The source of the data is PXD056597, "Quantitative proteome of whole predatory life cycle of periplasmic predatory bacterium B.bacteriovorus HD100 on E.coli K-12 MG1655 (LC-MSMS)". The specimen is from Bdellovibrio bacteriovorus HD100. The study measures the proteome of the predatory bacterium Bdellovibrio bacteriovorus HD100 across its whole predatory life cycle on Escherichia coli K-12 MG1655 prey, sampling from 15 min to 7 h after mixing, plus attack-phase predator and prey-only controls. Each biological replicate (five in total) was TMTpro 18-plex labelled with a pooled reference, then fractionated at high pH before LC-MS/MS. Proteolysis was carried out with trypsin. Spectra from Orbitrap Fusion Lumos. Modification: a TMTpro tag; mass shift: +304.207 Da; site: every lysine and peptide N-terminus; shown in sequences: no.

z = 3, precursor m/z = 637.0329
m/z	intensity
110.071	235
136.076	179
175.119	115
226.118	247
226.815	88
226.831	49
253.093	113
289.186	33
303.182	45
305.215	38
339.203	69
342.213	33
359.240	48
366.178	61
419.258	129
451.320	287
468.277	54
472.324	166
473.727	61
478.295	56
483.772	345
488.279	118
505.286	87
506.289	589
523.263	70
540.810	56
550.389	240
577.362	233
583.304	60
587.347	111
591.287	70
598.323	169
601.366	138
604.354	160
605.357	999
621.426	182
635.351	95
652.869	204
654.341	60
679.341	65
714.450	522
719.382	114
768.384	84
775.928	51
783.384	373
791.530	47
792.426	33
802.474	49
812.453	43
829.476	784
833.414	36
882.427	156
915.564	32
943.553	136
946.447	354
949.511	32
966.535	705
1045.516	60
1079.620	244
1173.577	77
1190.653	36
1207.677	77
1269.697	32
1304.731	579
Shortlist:
#1 NSVPQIHDIELAIR (0.65)
#2 NSVPQLHDIEIAIR (0.30)
Precursor neutral mass: 1908.077 Da
Peak identities, taking the likeliest candidate: y1 (175.12); y3 (359.24); y4 (472.32); y5 (601.37); y6 (714.45); y7 (829.48); y8 (966.54); y8++ (483.77); y9 (1079.62); y10 (1207.68); y11 (1304.73); y11++ (652.87); b1 (419.26); b2 (506.29); b3 (605.36); b6 (943.55); b7++ (540.81); b8++ (598.32); b10++ (719.38); b11++ (775.93); y3-NH3 (342.21); y8-NH3 (949.51); y10-NH3 (1190.65); b2-H2O (488.28); b3-H2O (587.35); b5-H2O (812.45); a2 (478.30); a3 (577.36); PQ internal (226.12); HD internal (253.09); PQI internal (339.20); IHD internal (366.18); PQIHD internal (591.29); immonium H (110.07); intact tag (305.22)